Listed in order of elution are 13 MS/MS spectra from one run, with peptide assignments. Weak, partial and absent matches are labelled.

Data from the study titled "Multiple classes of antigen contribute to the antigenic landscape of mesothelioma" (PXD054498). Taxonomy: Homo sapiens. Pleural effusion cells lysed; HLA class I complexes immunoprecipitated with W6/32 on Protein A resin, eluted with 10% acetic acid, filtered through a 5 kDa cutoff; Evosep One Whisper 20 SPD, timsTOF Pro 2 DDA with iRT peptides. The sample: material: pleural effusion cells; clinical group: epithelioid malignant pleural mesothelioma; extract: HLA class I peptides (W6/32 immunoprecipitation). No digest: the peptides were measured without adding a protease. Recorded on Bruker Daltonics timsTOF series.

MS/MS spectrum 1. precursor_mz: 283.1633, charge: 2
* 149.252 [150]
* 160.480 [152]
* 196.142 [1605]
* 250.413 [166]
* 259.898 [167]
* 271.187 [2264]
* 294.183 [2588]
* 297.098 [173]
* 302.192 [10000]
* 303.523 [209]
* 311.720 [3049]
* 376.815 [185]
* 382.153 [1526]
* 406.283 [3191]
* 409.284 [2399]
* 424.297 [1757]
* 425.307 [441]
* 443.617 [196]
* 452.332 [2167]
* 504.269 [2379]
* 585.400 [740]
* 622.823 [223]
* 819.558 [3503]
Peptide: unassigned

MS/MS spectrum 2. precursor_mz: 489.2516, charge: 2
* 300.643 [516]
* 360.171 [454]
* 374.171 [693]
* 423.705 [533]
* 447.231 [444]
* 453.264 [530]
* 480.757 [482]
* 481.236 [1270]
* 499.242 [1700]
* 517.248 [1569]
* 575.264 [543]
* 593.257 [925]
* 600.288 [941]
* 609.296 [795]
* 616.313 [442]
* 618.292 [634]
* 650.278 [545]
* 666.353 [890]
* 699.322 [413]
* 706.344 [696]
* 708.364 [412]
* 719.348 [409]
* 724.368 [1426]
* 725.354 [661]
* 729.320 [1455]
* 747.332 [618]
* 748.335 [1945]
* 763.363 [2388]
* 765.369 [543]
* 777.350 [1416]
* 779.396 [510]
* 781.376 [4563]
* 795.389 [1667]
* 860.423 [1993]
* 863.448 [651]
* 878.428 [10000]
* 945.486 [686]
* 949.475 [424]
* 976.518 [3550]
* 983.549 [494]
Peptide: VPGPQHTEL
Posterior probability: 0.99
Ion assignments:
423.705  b8^2+
481.236  y4-H2O
499.242  y4
517.248  int(PGPQH)
593.257  int(PQHTE)
609.296  y5-H2O
616.313  b6
618.292  int(PGPQHT)
706.344  y6-H2O
763.363  y7-H2O
781.376  y7
860.423  y8-H2O
878.428  y8

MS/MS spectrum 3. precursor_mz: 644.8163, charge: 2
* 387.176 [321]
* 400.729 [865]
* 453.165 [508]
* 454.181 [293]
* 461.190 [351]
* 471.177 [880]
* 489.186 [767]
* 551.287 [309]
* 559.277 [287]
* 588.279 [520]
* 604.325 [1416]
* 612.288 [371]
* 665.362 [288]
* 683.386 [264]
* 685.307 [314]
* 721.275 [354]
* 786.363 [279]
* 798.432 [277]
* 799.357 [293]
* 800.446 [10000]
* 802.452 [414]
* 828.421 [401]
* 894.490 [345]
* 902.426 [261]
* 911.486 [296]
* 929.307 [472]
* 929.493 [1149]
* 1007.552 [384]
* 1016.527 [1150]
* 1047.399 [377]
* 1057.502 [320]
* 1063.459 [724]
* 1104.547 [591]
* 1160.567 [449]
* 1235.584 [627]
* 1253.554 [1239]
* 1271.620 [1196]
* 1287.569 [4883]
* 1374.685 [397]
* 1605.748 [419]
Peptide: unknown

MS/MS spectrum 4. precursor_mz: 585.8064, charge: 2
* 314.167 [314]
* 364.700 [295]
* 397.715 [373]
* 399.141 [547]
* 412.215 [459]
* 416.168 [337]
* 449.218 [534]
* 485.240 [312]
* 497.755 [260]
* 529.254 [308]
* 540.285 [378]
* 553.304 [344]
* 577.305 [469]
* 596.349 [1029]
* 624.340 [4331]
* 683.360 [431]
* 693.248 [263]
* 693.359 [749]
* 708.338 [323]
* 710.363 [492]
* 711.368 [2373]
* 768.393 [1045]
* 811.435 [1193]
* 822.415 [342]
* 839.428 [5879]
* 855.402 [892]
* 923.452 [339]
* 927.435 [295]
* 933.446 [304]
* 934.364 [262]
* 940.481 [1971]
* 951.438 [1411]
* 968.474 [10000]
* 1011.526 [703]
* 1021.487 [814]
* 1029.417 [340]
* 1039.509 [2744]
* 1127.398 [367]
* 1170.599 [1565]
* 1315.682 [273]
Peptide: APREGISQEAL
Posterior probability: 0.95
Ion assignments:
314.167  y3-H2O
416.168  int(SQEA)
529.254  y5-H2O
553.304  int(PREGI)
596.349  a6
624.340  b6
693.359  b7-H2O
711.368  b7
811.435  a8
822.415  b8-NH3
839.428  b8
940.481  a9
951.438  b9-NH3
968.474  b9
1021.487  b10-H2O
1039.509  b10
1170.599  prec

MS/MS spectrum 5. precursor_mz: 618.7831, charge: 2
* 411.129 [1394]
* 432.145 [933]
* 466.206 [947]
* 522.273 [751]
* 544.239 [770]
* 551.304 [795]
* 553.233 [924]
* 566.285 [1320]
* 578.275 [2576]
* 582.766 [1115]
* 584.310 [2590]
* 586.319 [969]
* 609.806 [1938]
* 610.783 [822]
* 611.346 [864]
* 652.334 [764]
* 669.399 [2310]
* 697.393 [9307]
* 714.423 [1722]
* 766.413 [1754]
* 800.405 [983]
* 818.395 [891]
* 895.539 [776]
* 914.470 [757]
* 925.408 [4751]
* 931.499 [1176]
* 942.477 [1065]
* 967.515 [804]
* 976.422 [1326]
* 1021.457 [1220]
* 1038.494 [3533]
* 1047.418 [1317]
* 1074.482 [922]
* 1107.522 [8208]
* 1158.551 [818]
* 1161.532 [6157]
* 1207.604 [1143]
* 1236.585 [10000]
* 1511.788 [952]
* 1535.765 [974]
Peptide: none found

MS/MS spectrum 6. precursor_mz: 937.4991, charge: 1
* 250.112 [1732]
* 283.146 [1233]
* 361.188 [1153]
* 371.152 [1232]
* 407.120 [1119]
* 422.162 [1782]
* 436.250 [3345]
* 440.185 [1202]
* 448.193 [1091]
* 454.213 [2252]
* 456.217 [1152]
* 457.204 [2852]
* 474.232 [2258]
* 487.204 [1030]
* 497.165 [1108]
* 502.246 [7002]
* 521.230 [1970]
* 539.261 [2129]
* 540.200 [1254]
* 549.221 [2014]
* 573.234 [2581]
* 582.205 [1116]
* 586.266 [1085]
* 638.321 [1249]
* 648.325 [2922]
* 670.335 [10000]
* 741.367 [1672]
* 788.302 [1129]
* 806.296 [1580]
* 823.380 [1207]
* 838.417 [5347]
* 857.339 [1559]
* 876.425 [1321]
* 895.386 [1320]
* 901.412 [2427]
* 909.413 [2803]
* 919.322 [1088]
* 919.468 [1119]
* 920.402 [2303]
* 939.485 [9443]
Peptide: VPAPAPDSAL
Posterior probability: 0.95
Ion assignments:
371.152  int(APDS)
436.250  b5
502.246  y5
648.325  b7
670.335  y7
741.367  y8
838.417  y9
919.468  prec-H2O

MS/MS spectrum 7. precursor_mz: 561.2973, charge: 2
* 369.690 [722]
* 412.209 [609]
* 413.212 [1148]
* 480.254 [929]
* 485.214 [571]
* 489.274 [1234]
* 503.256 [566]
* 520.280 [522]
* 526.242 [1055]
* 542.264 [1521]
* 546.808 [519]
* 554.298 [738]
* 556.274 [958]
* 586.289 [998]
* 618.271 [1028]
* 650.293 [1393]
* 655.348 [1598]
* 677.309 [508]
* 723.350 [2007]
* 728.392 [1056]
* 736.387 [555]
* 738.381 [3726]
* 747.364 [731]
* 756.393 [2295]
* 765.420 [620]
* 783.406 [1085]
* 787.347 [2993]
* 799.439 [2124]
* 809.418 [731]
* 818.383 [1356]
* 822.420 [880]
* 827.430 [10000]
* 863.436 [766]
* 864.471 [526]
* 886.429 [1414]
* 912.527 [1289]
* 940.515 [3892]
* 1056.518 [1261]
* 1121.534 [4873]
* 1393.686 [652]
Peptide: RQQELTALY
Posterior probability: 0.98
Ion assignments:
542.264  b4
655.348  b5
728.392  a6
738.381  b6-H2O
756.393  b6
799.439  a7
809.418  b7-H2O
827.430  b7
912.527  a8
940.515  b8
Probably mixed in: AYVHM[Oxidation]VTHF, 2+, precursor 560.76. Ions: y4 503.256, b5 618.271, y5 650.293, y6 787.347, b7 818.383, y7 886.429

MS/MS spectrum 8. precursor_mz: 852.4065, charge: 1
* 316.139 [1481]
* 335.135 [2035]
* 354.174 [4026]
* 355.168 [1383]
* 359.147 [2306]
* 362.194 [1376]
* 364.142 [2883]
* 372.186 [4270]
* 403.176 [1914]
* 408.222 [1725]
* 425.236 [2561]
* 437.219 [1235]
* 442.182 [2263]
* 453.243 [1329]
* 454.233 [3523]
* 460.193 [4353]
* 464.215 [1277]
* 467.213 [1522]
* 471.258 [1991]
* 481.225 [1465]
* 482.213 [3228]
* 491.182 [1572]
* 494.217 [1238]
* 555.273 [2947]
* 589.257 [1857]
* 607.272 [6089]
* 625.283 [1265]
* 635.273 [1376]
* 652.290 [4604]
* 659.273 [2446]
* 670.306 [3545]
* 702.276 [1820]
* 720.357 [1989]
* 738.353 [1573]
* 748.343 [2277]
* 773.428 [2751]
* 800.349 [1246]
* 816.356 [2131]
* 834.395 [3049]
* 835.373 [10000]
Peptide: NIGSVDTF
Posterior probability: 0.95
Ion assignments:
354.174  b4-H2O
355.168  b4-NH3
372.186  b4
403.176  int(SVDT)
453.243  b5-H2O
454.233  b5-NH3
471.258  b5
481.225  y4
607.272  y6-H2O
625.283  y6
670.306  b7-NH3
720.357  y7-H2O
738.353  y7
834.395  prec-H2O
835.373  prec-NH3

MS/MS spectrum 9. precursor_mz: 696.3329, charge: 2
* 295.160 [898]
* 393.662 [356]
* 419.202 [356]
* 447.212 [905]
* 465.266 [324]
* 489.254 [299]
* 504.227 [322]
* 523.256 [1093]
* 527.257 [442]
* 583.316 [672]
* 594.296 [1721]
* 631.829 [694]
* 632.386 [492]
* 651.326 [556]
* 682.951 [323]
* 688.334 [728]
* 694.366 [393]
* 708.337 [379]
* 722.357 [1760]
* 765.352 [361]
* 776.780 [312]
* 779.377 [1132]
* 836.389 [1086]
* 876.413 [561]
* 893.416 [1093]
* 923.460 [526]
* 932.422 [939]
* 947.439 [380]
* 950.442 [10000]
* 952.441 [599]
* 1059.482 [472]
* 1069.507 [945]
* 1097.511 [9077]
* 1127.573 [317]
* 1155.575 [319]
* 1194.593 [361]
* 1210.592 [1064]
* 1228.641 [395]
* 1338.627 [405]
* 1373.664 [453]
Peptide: HGQSLAGAGGGGFLY
Posterior probability: 0.90
Ion assignments:
295.160  y2
447.212  b11^2+
523.256  b5
594.296  b6
651.326  b7
694.366  a8
722.357  b8
779.377  b9
836.389  b10
876.413  b11-NH3
893.416  b11
932.422  b12-H2O
950.442  b12
1069.507  y12
1097.511  b13
1210.592  b14

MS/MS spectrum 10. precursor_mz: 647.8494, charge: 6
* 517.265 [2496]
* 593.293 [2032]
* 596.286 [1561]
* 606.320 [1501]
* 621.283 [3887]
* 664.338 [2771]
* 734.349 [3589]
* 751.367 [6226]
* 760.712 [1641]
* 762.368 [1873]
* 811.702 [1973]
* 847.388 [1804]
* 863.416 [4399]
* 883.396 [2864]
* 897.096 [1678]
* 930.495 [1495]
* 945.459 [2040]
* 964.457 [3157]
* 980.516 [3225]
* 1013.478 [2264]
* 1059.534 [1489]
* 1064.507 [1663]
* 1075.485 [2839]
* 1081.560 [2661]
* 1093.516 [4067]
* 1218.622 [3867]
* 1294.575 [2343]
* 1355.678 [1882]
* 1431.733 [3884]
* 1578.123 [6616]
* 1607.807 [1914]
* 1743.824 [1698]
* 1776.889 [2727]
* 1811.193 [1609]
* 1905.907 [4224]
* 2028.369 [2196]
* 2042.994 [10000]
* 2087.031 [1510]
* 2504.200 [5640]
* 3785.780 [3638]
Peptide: no peptide assigned

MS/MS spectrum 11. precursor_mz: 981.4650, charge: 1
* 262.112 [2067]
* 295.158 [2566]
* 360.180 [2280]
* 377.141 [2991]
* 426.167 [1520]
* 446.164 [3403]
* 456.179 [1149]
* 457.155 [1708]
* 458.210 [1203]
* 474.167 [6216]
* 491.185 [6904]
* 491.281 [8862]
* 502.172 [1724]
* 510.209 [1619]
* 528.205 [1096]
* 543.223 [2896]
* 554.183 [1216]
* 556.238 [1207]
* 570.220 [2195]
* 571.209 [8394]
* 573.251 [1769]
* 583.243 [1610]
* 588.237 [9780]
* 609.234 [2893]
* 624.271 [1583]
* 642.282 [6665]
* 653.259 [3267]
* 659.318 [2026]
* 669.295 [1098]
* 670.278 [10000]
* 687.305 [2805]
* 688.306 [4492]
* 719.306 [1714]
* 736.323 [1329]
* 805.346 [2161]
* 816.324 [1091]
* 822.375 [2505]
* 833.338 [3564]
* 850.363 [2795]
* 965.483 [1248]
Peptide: NFDNPVYL
Posterior probability: 0.98
Ion assignments:
262.112  b2
295.158  y2
377.141  b3
474.167  b4-NH3
491.185  b4
491.281  y4
570.220  b5-H2O
571.209  b5-NH3
588.237  b5
669.295  b6-H2O
670.278  b6-NH3
687.305  b6
822.375  a7
833.338  b7-NH3
850.363  b7

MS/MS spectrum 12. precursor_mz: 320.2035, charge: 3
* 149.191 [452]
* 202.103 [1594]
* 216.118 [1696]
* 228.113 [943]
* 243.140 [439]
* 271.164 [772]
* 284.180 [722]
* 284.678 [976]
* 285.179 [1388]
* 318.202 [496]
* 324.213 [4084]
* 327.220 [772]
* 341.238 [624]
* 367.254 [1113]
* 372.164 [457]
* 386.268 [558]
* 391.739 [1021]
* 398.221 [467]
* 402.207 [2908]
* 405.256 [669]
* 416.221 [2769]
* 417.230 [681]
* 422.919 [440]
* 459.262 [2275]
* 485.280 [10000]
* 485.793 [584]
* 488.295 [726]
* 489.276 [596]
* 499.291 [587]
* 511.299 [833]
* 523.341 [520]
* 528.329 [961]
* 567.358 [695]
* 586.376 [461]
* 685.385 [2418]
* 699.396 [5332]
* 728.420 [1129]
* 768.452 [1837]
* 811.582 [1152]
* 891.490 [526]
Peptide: no reliable match

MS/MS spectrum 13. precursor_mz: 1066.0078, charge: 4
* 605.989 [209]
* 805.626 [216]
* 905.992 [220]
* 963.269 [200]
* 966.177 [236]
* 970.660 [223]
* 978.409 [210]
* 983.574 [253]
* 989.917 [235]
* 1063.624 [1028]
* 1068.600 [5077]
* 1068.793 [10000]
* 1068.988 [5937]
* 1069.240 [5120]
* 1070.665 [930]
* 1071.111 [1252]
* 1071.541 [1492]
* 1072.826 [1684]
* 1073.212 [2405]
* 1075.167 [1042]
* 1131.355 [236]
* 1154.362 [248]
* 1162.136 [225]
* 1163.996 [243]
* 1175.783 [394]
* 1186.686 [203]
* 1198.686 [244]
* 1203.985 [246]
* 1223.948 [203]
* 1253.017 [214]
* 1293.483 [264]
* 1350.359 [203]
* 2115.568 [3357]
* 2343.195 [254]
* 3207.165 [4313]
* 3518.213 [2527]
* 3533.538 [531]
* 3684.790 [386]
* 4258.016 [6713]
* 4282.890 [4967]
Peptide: not identified